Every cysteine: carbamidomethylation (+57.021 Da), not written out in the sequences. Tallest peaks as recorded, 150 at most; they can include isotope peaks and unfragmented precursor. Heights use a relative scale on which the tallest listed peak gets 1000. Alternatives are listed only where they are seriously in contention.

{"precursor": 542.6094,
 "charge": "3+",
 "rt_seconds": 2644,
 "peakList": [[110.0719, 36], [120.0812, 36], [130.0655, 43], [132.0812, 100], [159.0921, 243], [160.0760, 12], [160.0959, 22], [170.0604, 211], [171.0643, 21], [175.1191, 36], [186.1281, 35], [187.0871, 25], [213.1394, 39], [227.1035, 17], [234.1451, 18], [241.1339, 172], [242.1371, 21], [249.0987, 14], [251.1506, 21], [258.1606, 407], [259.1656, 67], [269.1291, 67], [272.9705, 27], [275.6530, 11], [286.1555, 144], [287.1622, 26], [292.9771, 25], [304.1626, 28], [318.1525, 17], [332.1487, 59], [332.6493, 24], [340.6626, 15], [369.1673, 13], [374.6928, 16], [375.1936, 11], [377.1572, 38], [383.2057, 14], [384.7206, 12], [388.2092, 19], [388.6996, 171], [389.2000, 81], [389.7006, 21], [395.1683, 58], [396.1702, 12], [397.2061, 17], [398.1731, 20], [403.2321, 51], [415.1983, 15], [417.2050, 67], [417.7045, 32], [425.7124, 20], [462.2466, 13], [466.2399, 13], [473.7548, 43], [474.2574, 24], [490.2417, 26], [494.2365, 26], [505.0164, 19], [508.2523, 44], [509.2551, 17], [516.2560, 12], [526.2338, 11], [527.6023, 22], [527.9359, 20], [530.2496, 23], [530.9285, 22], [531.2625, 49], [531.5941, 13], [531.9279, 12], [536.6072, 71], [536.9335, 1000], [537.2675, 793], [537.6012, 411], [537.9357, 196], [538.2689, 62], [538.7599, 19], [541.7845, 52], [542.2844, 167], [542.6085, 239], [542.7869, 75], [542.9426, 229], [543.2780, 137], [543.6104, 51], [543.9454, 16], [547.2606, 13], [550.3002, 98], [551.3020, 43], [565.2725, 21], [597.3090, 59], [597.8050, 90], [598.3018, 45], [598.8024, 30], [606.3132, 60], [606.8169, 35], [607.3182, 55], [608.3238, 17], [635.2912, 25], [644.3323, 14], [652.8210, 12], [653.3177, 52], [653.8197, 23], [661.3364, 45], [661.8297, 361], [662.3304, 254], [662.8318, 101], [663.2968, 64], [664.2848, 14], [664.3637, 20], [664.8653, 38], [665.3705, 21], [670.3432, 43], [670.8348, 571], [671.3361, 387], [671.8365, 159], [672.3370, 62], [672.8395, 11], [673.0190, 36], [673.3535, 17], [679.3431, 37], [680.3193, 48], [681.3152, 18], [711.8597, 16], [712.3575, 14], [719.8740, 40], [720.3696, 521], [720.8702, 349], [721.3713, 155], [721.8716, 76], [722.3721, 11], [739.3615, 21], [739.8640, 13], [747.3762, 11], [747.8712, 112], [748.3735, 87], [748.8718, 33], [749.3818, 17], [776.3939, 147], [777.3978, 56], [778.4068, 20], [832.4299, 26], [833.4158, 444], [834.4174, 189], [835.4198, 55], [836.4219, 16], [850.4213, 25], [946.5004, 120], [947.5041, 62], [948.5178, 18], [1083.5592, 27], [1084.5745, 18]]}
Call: WVEQHLGPQ[Deamidated]FVER
Certainty: near certain
Modifications: deamidation on Q9; Theoretical neutral mass: 1624.7998 Da; Matched intensity: 80%; Bonds covered: 12 of 12; Protein: 5'(3')-deoxyribonucleotidase, cytosolic type (NT5C, Q8TCD5); Protein positions: 115-127; Species: Homo sapiens; Neutral mass: 1624.806 Da
Assigned peaks: 175.1191 (y1 +R), 304.1626 (y2 +E), 403.2321 (y3 +V), 550.3002 (y4 +F), 275.6530 (y4++), 679.3431 (y5 +Q[Deamidated]), 776.3939 (y6 +P), 388.6996 (y6++), 833.4158 (y7 +G), 946.5004 (y8 +L), 473.7548 (y8++), 1083.5592 (y9 +H), 606.3132 (y10++ +Q), 670.8348 (y11++ +E), 720.3696 (y12++ +V), 286.1555 (b2 +WV), 415.1983 (b3 +E), 680.3193 (b5 +QH), 340.6626 (b5++), 397.2061 (b6++ +L), 850.4213 (b7 +G), 425.7124 (b7++), 538.7599 (b9++ +PQ[Deamidated]), 661.8297 (b11++ +FV), 661.3364 (y5-H2O), 597.3090 (y10-H2O++), 597.8050 (y10-NH3++), 711.8597 (y12-NH3++), 526.2338 (b4-NH3), 663.2968 (b5-NH3), 332.1487 (b5-NH3++), 530.2496 (b9-NH3++), 652.8210 (b11-H2O++), 653.3177 (b11-NH3++), 258.1606 (a2), 536.6072 (parent-H2O+++), 536.9335 (parent-NH3+++), 542.6085 (parent+++), 227.1035 (internal PQ[Deamidated]), 251.1506 (internal HL), 377.1572 (internal EQH-H2O), 395.1683 (internal EQH), 494.2365 (internal VEQH), 508.2523 (internal EQHL), 110.0719 (H immonium), 120.0812 (F immonium), 159.0921 (W immonium), 160.0959 (W immonium M+1), 259.1656 (a2 M+1), 332.6493 (b5-NH3++ M+1), 389.2000 (y6++ M+1), 389.7006 (y6++ M+2), 396.1702 (internal EQH M+1), 474.2574 (y8++ M+1), 509.2551 (internal EQHL M+1), 537.2675 (parent-NH3+++ M+1), 537.6012 (parent-NH3+++ M+2), 537.9357 (parent-NH3+++ M+3), 542.9426 (parent+++ M+1), 543.2780 (parent+++ M+2), 543.6104 (parent+++ M+3), 551.3020 (y4 M+1), 598.3018 (y10-NH3++ M+1), 598.8024 (y10-NH3++ M+2), 606.8169 (y10++ M+1), 653.8197 (b11-NH3++ M+1), 662.3304 (b11++ M+1), 662.8318 (b11++ M+2), 671.3361 (y11++ M+1), 671.8365 (y11++ M+2), 672.3370 (y11++ M+3), 712.3575 (y12-NH3++ M+1), 720.8702 (y12++ M+1), 721.3713 (y12++ M+2), 721.8716 (y12++ M+3), 777.3978 (y6 M+1), 778.4068 (y6 M+2), 834.4174 (y7 M+1), 835.4198 (y7 M+2), 836.4219 (y7 M+3), 947.5041 (y8 M+1)

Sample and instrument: The sample was prepared from Homo sapiens. Protein digestion was performed with trypsin. Fragmented by HCD.